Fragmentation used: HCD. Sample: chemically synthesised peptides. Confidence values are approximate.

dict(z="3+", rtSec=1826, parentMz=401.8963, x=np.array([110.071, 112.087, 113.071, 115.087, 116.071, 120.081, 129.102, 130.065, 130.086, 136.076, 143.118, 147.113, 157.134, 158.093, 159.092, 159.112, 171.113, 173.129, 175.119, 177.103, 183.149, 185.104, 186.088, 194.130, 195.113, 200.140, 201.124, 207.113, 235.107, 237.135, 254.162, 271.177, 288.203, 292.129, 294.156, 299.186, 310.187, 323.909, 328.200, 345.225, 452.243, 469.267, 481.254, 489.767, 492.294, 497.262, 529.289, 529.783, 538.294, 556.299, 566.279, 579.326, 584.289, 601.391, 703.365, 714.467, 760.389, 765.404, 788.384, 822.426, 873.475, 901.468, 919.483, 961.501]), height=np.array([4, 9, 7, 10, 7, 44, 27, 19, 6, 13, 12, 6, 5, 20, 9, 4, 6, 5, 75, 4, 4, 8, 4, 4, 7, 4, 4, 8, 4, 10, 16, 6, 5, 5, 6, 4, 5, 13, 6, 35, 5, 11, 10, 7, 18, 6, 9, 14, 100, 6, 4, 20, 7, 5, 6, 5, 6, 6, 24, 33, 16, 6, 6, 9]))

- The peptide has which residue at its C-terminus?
  It is arginine (R).

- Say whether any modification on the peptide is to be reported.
  None.

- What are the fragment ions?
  {"Imm-R-NH3": 112.09, "Imm-F": 120.08, "int GI-CO": 143.12, "y1-NH3": 158.09, "Imm-W": 159.09, "int GI": 171.11, "y1": 175.12, "int SF-CO": 207.11, "int SF": 235.11, "int PR": 254.16, "y2-NH3": 271.18, "y2": 288.20, "int SFG": 292.13, "y3-NH3": 328.20, "y3": 345.23, "y8-NH3++": 481.25, "y8++": 489.77, "y4": 492.29, "int PRGW": 497.26, "y9-H2O++": 529.29, "y9-NH3++": 529.78, "y9++": 538.29, "y5": 579.33, "y6": 765.40, "y7": 822.43, "y8-NH3": 961.50}

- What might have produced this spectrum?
  1. KPRGWSFGIR, near certain, 99%

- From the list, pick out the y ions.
  y1, y2, y3, y4, y5, y6, y7, y8 and y9.

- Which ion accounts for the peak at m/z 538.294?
  The peak at m/z 538.294 comes from y9++, that is, the last 9 residues (PRGWSFGIR), charge 2+.

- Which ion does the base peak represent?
  Peak m/z 538.294 -> y9++: the last 9 residues (PRGWSFGIR), charge 2+.

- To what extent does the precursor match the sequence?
  Theoretical m/z 401.8964; mass error -0.2 ppm.